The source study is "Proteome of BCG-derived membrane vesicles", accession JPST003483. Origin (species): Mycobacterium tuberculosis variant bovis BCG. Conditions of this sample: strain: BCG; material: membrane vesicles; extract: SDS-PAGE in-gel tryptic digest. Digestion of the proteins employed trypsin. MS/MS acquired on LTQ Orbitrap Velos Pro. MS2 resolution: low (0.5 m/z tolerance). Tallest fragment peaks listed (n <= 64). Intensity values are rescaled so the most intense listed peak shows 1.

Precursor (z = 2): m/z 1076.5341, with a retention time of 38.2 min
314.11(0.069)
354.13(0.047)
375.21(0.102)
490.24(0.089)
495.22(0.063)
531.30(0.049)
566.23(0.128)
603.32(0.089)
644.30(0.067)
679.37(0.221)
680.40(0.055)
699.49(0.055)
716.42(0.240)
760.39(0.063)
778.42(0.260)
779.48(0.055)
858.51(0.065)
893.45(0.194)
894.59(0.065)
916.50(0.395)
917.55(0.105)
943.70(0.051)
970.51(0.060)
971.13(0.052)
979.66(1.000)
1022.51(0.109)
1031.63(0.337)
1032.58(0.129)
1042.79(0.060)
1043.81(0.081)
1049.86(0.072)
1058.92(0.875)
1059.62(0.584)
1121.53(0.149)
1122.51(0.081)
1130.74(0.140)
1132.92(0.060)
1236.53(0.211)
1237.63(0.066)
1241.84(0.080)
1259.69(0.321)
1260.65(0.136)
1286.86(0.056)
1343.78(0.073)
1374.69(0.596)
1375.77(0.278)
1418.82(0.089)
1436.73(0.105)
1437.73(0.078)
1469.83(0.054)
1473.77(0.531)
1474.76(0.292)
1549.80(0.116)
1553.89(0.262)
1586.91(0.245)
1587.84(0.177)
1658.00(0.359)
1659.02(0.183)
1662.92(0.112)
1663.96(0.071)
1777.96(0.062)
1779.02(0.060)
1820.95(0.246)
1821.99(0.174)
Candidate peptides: {"GHHYAIVDEVDSILIDEAR": "firm"}
Mods: none
Formula: C94H146N26O32
Error: -2.8 ppm
Cleavages seen: 14 of 18
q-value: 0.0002
From protein: Protein translocase subunit SecA 1 (secA1, P9WGP5)
Position in protein: 201-219
Organism: Mycobacterium tuberculosis
Measured neutral mass: 2151.054 Da
Order taken from the database: G1-H2, S12-I13, E17-R19
Assignments:
- y3 +EAR, 375.21
- y4 +D, 490.24
- y5 +I, 603.32
- y6 +L, 716.42
- y8 +SI, 916.50
- y9 +D, 1031.63
- y10 +V, 1130.74
- y11 +E, 1259.69
- y12 +D, 1374.69
- y13 +V, 1473.77
- y14 +I, 1586.91
- y15 +A, 1658.00
- y16 +Y, 1820.95
- y17++ +H, 979.66
- b4, 495.22
- b5 +A, 566.23
- b6 +I, 679.37
- b7 +V, 778.42
- b8 +D, 893.45
- b9 +E, 1022.51
- b10 +V, 1121.53
- b11 +D, 1236.53
- b13 +SI, 1436.73
- b14 +L, 1549.80
- b15 +I, 1662.92
- b16 +D, 1777.96
- y6-NH3, 699.49
- y17-H2O++, 970.51
- b3-H2O, 314.11
- b7-H2O, 760.39
- b13-H2O, 1418.82
- b6 M+1, 680.40
- b7 M+1, 779.48
- b8 M+1, 894.59
- y8 M+1, 917.55
- y9 M+1, 1032.58
- b10 M+1, 1122.51
- b11 M+1, 1237.63
- y11 M+1, 1260.65
- y12 M+1, 1375.77
- b13 M+1, 1437.73
- y13 M+1, 1474.76
- y14 M+1, 1587.84
- y15 M+1, 1659.02
- b15 M+1, 1663.96
- b16 M+1, 1779.02
- y16 M+1, 1821.99